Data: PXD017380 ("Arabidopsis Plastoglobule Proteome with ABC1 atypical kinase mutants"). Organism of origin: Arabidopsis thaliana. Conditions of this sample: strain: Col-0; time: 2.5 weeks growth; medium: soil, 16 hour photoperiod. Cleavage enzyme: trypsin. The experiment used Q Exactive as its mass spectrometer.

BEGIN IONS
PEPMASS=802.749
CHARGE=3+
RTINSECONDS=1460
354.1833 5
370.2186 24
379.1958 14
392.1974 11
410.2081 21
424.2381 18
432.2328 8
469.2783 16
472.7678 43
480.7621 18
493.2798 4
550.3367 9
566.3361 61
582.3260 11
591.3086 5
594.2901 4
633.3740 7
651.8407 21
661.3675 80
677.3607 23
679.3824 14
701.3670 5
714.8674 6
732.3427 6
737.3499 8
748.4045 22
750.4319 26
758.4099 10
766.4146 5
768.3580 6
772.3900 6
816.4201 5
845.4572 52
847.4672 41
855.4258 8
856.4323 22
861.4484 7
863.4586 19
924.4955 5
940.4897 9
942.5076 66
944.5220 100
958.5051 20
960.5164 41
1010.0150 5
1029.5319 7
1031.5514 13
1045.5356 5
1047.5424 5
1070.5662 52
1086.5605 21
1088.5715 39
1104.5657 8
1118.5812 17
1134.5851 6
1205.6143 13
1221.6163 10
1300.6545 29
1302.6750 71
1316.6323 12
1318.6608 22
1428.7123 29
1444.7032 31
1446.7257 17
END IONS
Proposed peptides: {"EPQKPVPPSQP(ox)SSSPPPSPPPQK": "70%", "anything else": "30%"}
Measured neutral mass: 2405.225 Da
Identified fragments:
m/z 379.20: internal-SPPP
m/z 424.24: y8 2+
m/z 469.28: y4
m/z 472.77: y9 2+
m/z 480.76: b9 2+
m/z 550.34: internal-PQKPV
m/z 566.34: y5
m/z 661.37: b6-H2O
m/z 679.38: b6
m/z 714.87: y14-H2O 2+
m/z 758.41: b7-H2O
m/z 847.47: y8
m/z 855.43: y17-H2O 2+
m/z 942.51: b9-H2O
m/z 944.52: y9
m/z 960.52: b9
m/z 1031.55: y10
m/z 1070.57: b10-H2O
m/z 1088.57: b10
m/z 1118.58: y11
m/z 1205.61: y12
m/z 1300.65: y13-H2O
m/z 1318.66: y13
m/z 1428.71: y14-H2O
m/z 1444.70: b14-H2O
m/z 1446.73: y14